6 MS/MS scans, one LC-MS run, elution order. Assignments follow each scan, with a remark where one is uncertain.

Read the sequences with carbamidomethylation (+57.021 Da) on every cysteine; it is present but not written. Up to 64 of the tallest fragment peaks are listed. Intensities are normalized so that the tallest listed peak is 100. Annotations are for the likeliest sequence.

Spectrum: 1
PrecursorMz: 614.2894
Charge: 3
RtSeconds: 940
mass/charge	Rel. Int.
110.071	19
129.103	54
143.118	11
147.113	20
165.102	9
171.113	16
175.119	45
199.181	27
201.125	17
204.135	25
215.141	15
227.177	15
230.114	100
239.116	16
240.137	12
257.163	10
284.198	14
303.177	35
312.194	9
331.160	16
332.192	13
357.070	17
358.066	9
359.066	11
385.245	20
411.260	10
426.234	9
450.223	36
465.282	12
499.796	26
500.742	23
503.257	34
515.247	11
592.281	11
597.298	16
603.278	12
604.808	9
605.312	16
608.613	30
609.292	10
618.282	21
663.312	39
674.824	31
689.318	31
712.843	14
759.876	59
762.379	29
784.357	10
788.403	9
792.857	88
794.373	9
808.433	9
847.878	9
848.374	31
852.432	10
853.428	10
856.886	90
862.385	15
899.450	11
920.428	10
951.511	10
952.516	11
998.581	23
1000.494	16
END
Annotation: no assignments
Best match: no reliable match

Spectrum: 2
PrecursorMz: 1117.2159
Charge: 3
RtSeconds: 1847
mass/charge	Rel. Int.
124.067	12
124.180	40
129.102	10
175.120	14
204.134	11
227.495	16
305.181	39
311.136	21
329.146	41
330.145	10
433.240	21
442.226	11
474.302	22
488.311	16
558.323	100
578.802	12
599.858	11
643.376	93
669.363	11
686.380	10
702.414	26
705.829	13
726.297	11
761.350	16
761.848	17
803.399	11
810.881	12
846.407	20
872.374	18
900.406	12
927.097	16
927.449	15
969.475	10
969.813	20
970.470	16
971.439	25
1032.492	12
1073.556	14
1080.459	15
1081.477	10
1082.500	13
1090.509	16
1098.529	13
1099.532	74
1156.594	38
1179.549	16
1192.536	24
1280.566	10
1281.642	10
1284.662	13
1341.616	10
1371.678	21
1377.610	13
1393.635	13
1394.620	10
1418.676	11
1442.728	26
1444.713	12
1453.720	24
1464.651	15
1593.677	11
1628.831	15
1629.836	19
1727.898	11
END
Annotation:
| m/z | ion |
|---|---|
| 803.399 | y7 |
| 1156.594 | y10 +PQK |
| 578.802 | y10++ |
| 1284.662 | y12 +GA |
| 1371.678 | y13 +S |
| 1442.728 | y14 +A |
| 1628.831 | y16 +SV |
| 1727.898 | y17 +V |
| 1281.642 | y24++ |
| 1453.720 | y27++ +PSC |
| 329.146 | b3 +EAQ |
| 442.226 | b4 +L |
| 1393.635 | b12 |
| 761.350 | b13++ +Q |
| 810.881 | b14++ +V |
| 1032.492 | b19++ |
| 129.102 | y1-H2O |
| 1444.713 | y27-H2O++ |
| 311.136 | b3-H2O |
| 761.848 | b13++ M+1 |
| 1629.836 | y16 M+1 |
Best match: EAQLPSCHNNELQVVSVASGAPQKEEVQGNK via the M+2 peak [0.90]

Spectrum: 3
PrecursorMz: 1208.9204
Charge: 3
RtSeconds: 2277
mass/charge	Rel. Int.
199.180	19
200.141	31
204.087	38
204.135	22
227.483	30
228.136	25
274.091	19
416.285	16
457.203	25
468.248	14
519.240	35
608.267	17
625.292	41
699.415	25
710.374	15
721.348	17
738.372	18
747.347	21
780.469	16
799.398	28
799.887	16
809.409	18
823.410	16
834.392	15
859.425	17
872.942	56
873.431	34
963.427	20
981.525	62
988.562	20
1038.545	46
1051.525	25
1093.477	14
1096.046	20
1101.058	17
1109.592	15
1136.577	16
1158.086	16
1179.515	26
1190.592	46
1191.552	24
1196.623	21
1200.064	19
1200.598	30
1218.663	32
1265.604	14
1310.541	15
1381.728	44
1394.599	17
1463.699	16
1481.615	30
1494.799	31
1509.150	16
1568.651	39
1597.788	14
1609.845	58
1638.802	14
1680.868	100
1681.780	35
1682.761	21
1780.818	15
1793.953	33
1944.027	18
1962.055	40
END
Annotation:
| m/z | ion |
|---|---|
| 204.135 | y2 +GK |
| 519.240 | y5 +GEE |
| 747.347 | y7 +DL |
| 834.392 | y8 +S |
| 963.427 | y9 +E |
| 1179.515 | y11 +SE |
| 1394.599 | y13 +SQ |
| 1481.615 | y14 +S |
| 1568.651 | y15 +S |
| 1780.818 | y17 +VL |
| 699.415 | b7 |
| 1109.592 | b11 |
| 1196.623 | b12 +S |
| 1597.788 | b16 |
| 799.398 | b16++ |
| 872.942 | b17++ +F |
| 199.180 | a2 |
Best match: LIAASSRPNQASSEGQFVVLSSSQSEESDLGEEGK via the M+1 peak [0.90]

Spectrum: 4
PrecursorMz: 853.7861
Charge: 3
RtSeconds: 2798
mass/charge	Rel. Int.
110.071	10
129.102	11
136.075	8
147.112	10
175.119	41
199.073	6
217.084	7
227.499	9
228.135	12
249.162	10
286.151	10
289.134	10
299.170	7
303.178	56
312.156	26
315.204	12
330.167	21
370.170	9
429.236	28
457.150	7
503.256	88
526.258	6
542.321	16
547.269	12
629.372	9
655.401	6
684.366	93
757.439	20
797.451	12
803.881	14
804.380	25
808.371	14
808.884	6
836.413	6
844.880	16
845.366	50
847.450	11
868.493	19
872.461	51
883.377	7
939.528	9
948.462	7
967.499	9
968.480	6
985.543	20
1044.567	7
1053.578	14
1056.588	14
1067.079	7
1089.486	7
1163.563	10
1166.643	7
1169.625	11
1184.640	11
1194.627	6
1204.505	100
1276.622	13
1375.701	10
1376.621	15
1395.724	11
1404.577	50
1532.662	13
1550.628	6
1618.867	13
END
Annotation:
| m/z | ion |
|---|---|
| 175.119 | y1 +R |
| 303.178 | y3 +GA |
| 629.372 | y6 +VVQ |
| 757.439 | y7 +Q |
| 872.461 | y8 +N(deam) |
| 985.543 | y9 +I |
| 1056.588 | y10 +A |
| 1184.640 | y11 +Q |
| 948.462 | b8 |
| 1163.563 | b11 +GTG |
| 1276.622 | b12 +I |
| 1375.701 | b13 +V |
| 286.151 | y3-NH3 |
| 797.451 | y16-H2O++ |
| 249.162 | a2 |
| 299.170 | internal-VQA |
| 110.071 | H immonium |
| 136.075 | Y immonium |
Best match: YLNSFSHVGTGIVQAIN(deam)QVVQGAR [0.90]

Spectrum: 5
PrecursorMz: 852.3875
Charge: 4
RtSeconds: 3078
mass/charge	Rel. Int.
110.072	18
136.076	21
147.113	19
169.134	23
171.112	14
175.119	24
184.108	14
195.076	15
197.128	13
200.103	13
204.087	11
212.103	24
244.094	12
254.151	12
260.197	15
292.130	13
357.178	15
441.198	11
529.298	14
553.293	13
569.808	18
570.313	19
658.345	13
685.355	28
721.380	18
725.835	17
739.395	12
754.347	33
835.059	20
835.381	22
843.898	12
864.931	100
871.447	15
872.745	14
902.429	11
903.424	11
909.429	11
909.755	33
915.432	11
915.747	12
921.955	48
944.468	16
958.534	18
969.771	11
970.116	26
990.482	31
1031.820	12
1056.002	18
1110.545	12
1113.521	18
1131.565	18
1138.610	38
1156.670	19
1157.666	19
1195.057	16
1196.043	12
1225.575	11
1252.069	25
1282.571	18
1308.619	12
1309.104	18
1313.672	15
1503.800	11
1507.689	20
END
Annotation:
| m/z | ion |
|---|---|
| 175.119 | y1 +R |
| 685.355 | y11++ |
| 864.931 | y14++ +PFD |
| 921.955 | y15++ +N |
| 990.482 | y16++ +H |
| 1056.002 | y17++ +M |
| 1113.521 | y18++ +D |
| 1195.057 | y19++ +Y |
| 1252.069 | y20++ +N |
| 835.059 | y20+++ |
| 1308.619 | y21++ +L |
| 872.745 | y21+++ |
| 915.432 | y22+++ +Q |
| 1031.820 | y25+++ +DAY |
| 212.103 | b2 +NP |
| 903.424 | b8 |
| 195.076 | b2-NH3 |
| 184.108 | a2 |
| 292.130 | internal-YQ |
| 110.072 | H immonium |
| 136.076 | Y immonium |
Best match: NPTDAYQLNYDMHNPFDICAASYRPIYR via the M+1 peak [0.60]; else NPTDAYQLN(deam)YDMHNPFDICAASYRPIYR [0.25]

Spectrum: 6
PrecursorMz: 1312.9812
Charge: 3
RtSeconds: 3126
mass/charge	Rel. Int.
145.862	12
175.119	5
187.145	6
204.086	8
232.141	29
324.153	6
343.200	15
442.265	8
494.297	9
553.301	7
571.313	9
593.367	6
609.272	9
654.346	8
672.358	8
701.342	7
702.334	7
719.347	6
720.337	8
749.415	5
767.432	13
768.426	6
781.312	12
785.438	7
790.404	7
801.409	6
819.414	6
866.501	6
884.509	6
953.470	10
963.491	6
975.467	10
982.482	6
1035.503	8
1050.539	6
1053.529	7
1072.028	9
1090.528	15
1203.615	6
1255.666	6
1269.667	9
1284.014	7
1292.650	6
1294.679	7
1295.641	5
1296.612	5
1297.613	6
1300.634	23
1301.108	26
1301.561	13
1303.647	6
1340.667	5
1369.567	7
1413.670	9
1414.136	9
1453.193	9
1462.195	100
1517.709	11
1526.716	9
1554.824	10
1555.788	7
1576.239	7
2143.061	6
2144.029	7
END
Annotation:
| m/z | ion |
|---|---|
| 175.119 | y1 +R |
| 232.141 | y2 +G |
| 790.404 | y8 |
| 953.470 | y9 +Y |
| 1090.528 | y10 +H |
| 1203.615 | y11 +I |
| 1340.667 | y12 +H |
| 1554.824 | y14 +TL |
| 2143.061 | y20 |
| 1072.028 | y20++ |
| 1300.634 | y24++ |
| 1413.670 | y26++ +PE |
| 1462.195 | y27++ +P |
| 1526.716 | y28++ +E |
| 1576.239 | y29++ +V |
| 343.200 | b3 +TLQ |
| 442.265 | b4 +V |
| 571.313 | b5 +E |
| 672.358 | b6 +T |
| 785.438 | b7 +L |
| 884.509 | b8 +V |
| 1453.193 | y27-H2O++ |
| 1517.709 | y28-H2O++ |
| 553.301 | b5-H2O |
| 654.346 | b6-H2O |
| 767.432 | b7-H2O |
| 768.426 | b7-NH3 |
| 866.501 | b8-H2O |
| 187.145 | a2 |
| 324.153 | internal-EPP |
Best match: TLQVETLVEPPEPCAEPATFGDTLHIHYSGSLVDGR via the M+1 peak [0.99]

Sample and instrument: The biological source of the sample is Bos taurus. Conditions of this sample: strain: Holstein; material: rumen epithelium. Enzyme used for proteolysis: trypsin. The instrument in this experiment was Q Exactive HF; ions were fragmented by HCD.